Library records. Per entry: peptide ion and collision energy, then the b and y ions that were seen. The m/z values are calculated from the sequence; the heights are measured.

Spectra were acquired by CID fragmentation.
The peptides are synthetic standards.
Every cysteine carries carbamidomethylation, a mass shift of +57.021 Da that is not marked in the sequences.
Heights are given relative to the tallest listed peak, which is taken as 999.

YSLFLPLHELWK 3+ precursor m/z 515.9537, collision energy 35
productMz: 147.11 | i: 1 | id: y1
productMz: 167.10 | i: 1 | id: y2++
productMz: 251.10 | i: 108 | id: b2
productMz: 288.16 | i: 2 | id: y4++
productMz: 333.19 | i: 6 | id: y2
productMz: 356.69 | i: 16 | id: y5++
productMz: 364.19 | i: 11 | id: b3
productMz: 413.23 | i: 6 | id: y6++
productMz: 446.28 | i: 8 | id: y3
productMz: 461.76 | i: 185 | id: y7++
productMz: 486.27 | i: 5 | id: b8++
productMz: 518.30 | i: 4 | id: y8++
productMz: 550.79 | i: 2 | id: b9++
productMz: 575.32 | i: 12 | id: y4
productMz: 591.84 | i: 266 | id: y9++
productMz: 607.33 | i: 4 | id: b10++
productMz: 624.34 | i: 8 | id: b5
productMz: 648.38 | i: 999 | id: y10++
productMz: 691.90 | i: 348 | id: y11++
productMz: 700.37 | i: 5 | id: b11++
productMz: 712.38 | i: 22 | id: y5
productMz: 721.39 | i: 4 | id: b6
productMz: 825.46 | i: 10 | id: y6
productMz: 834.48 | i: 2 | id: b7
productMz: 922.51 | i: 66 | id: y7
productMz: 971.53 | i: 1 | id: b8
productMz: 1035.60 | i: 6 | id: y8
productMz: 1100.58 | i: 1 | id: b9
productMz: 1182.67 | i: 1 | id: y9
productMz: 1213.66 | i: 2 | id: b10

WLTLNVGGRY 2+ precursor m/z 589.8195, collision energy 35
productMz: 182.08 | i: 74 | id: y1
productMz: 276.15 | i: 15 | id: y5++
productMz: 300.17 | i: 234 | id: b2
productMz: 333.17 | i: 5 | id: y6++
productMz: 338.18 | i: 50 | id: y2
productMz: 395.20 | i: 94 | id: y3
productMz: 401.22 | i: 145 | id: b3
productMz: 440.24 | i: 54 | id: y8++
productMz: 452.23 | i: 489 | id: y4
productMz: 499.28 | i: 500 | id: b9++
productMz: 514.30 | i: 53 | id: b4
productMz: 551.29 | i: 235 | id: y5
productMz: 628.35 | i: 46 | id: b5
productMz: 665.34 | i: 412 | id: y6
productMz: 727.41 | i: 97 | id: b6
productMz: 778.42 | i: 215 | id: y7
productMz: 784.44 | i: 22 | id: b7
productMz: 841.46 | i: 21 | id: b8
productMz: 879.47 | i: 999 | id: y8
productMz: 992.55 | i: 38 | id: y9
productMz: 997.56 | i: 111 | id: b9

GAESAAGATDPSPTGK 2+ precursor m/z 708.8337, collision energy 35
productMz: 204.13 | i: 5 | id: y2
productMz: 258.11 | i: 18 | id: b3
productMz: 305.18 | i: 10 | id: y3
productMz: 345.14 | i: 17 | id: b4
productMz: 402.23 | i: 199 | id: y4
productMz: 416.18 | i: 146 | id: b5
productMz: 437.22 | i: 1 | id: y9++
productMz: 487.21 | i: 286 | id: b6
productMz: 489.27 | i: 31 | id: y5
productMz: 501.25 | i: 7 | id: y11++
productMz: 536.77 | i: 7 | id: y12++
productMz: 544.24 | i: 108 | id: b7
productMz: 580.28 | i: 57 | id: y13++
productMz: 586.32 | i: 659 | id: y6
productMz: 615.27 | i: 271 | id: b8
productMz: 644.80 | i: 65 | id: y14++
productMz: 680.32 | i: 45 | id: y15++
productMz: 701.35 | i: 362 | id: y7
productMz: 716.32 | i: 41 | id: b9
productMz: 802.39 | i: 530 | id: y8
productMz: 831.35 | i: 406 | id: b10
productMz: 873.43 | i: 293 | id: y9
productMz: 928.40 | i: 13 | id: b11
productMz: 930.45 | i: 999 | id: y10
productMz: 1001.49 | i: 643 | id: y11
productMz: 1015.43 | i: 184 | id: b12
productMz: 1072.53 | i: 79 | id: y12
productMz: 1112.49 | i: 5 | id: b13
productMz: 1159.56 | i: 56 | id: y13
productMz: 1213.53 | i: 58 | id: b14
productMz: 1270.55 | i: 30 | id: b15
productMz: 1288.60 | i: 2 | id: y14

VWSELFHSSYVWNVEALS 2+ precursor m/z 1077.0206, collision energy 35
productMz: 419.21 | i: 65 | id: y4
productMz: 502.23 | i: 3 | id: b4
productMz: 518.28 | i: 52 | id: y5
productMz: 537.26 | i: 7 | id: b9++
productMz: 615.31 | i: 34 | id: b5
productMz: 618.79 | i: 2 | id: b10++
productMz: 632.33 | i: 109 | id: y6
productMz: 668.32 | i: 27 | id: b11++
productMz: 696.33 | i: 103 | id: y12++
productMz: 761.36 | i: 31 | id: b12++
productMz: 762.38 | i: 27 | id: b6
productMz: 769.87 | i: 13 | id: y13++
productMz: 818.38 | i: 451 | id: b13++
productMz: 818.40 | i: 451 | id: y7
productMz: 826.41 | i: 7 | id: y14++
productMz: 867.92 | i: 275 | id: b14++
productMz: 899.44 | i: 108 | id: b7
productMz: 917.47 | i: 107 | id: y8
productMz: 932.44 | i: 662 | id: b15++
productMz: 934.45 | i: 73 | id: y16++
productMz: 986.47 | i: 126 | id: b8
productMz: 1027.49 | i: 43 | id: y17++
productMz: 1080.54 | i: 7 | id: y9
productMz: 1167.57 | i: 44 | id: y10
productMz: 1236.57 | i: 381 | id: b10
productMz: 1254.60 | i: 12 | id: y11
productMz: 1335.64 | i: 999 | id: b11
productMz: 1391.66 | i: 28 | id: y12
productMz: 1521.72 | i: 570 | id: b12
productMz: 1538.73 | i: 33 | id: y13
productMz: 1635.76 | i: 188 | id: b13
productMz: 1651.81 | i: 13 | id: y14
productMz: 1734.83 | i: 436 | id: b14
productMz: 1863.87 | i: 74 | id: b15
productMz: 1867.89 | i: 12 | id: y16
productMz: 1934.91 | i: 2 | id: b16